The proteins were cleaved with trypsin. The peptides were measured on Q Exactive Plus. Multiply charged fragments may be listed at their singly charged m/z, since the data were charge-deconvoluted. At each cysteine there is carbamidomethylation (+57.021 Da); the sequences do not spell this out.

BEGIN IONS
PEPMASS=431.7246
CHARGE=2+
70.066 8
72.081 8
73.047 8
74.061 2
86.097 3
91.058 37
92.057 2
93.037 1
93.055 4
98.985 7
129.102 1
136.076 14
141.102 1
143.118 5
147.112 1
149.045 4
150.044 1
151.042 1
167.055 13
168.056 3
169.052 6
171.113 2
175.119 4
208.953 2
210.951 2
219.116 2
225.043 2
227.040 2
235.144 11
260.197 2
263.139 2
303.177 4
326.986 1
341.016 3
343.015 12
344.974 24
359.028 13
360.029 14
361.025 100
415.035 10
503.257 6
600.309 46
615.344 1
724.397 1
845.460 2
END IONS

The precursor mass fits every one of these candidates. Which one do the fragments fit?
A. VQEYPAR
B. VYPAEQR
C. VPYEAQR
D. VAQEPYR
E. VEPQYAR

B (VYPAEQR). The number of matched b and y ions is 1 for A, 5 for B, 3 for C, 2 for D and 1 for E.

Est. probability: 85%
Peak assignments: {"y(5)": 600.309, "imm Y": 136.076, "a(2)": 235.144, "imm V": 72.081, "imm P": 70.066, "y(4)": 503.257, "y(2)": 303.177, "y(1)": 175.119, "b(2)": 263.139}